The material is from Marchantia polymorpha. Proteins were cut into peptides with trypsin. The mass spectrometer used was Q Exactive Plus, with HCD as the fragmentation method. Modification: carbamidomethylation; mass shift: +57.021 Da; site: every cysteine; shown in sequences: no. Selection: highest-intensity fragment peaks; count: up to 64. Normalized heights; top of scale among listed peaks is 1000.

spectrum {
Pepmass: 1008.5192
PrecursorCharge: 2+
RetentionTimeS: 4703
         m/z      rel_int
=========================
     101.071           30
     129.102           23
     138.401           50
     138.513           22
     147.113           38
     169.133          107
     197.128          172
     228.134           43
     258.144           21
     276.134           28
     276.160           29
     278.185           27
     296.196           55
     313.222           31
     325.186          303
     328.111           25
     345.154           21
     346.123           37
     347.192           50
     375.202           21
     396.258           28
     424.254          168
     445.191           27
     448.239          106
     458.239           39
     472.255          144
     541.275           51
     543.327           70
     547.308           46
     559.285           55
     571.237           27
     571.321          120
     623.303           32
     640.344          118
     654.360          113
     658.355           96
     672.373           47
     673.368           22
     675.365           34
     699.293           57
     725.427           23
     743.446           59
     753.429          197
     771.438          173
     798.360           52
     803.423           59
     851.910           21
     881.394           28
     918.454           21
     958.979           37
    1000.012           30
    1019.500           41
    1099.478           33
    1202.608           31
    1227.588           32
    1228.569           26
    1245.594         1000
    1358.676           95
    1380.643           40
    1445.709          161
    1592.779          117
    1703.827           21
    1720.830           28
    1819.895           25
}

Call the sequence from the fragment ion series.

The precursor has m/z 1008.5192 and charge 2+, which gives a neutral mass of 2015.024 Da.

In the y series, reading runs from the C-terminus and begins at water plus a proton (19.018):
y1 147.113: +128.095 = K
y3 347.192: +200.079 = possibly A + E (order not shown)
y4 448.239: +101.047 = T
y5 547.308: +99.069 = V
y6 675.365: +128.057 = Q
y7 803.423: +128.058 = Q
y8 918.454: +115.031 = D
y9 1019.500: +101.046 = T
y11 1245.594: +226.094 = possibly E + P (order not shown)
y12 1358.676: +113.082 = L/I
y13 1445.709: +87.033 = S
y14 1592.779: +147.070 = F
y15 1720.830: +128.051 = Q
y16 1819.895: +99.065 = V
Mass difference, last y ion to MH+: 196.14 = possibly P + V (order not shown)

Stepping through the b ions from the N-terminus, beginning from a proton (1.007):
b2 197.128: +196.121 = possibly P + V (order not shown)
b3 296.196: +99.068 = V
b4 424.254: +128.058 = Q
b5 571.321: +147.067 = F
b6 658.355: +87.034 = S
b7 771.438: +113.083 = L/I

So far the sequence reads {196.121}VQFSL{226.094}TDQQVT{200.079}K, with masses in place of the unread parts. Read L as L or I.

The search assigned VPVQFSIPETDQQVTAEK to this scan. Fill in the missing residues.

VP weighs 196.121, for the gap of 196.121.
PE weighs 226.095, for the gap of 226.094.
AE weighs 200.080, for the gap of 200.079.
Total: 2015.021 Da calculated, 2015.024 Da from the precursor.

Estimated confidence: confident
Peak assignments:
- y1 +K, 147.113
- y3 +AE, 347.192
- y4 +T, 448.239
- y5 +V, 547.308
- y6 +Q, 675.365
- y7 +Q, 803.423
- y8 +D, 918.454
- y9 +T, 1019.500
- y11 +PE, 1245.594
- y11^2, 623.303
- y12 +I, 1358.676
- y13 +S, 1445.709
- y14 +F, 1592.779
- y15 +Q, 1720.830
- y16 +V, 1819.895
- y17^2 +P, 958.979
- b2 +VP, 197.128
- b3 +V, 296.196
- b4 +Q, 424.254
- b5 +F, 571.321
- b6 +S, 658.355
- b7 +I, 771.438
- y1-18, 129.102
- y2-18, 258.144
- y11-18, 1227.588
- y11-17, 1228.569
- y15-18^2, 851.910
- b3-18, 278.185
- b6-18, 640.344
- b7-18, 753.429
- a2, 169.133
- a4, 396.258
- a5, 543.327
- a7, 743.446
- precursor-17^2, 1000.012
- internal VQ, 228.134
- internal QF, 276.134
- internal PVQ, 325.186
- internal ETD-18, 328.111
- internal ETD, 346.123
- internal VQF, 375.202
- internal PVQF, 472.255
- internal PVQFS, 559.285
- internal PETDQ, 571.237
- internal PVQFSI, 672.373
- internal PETDQQ, 699.293
- imm Q, 101.071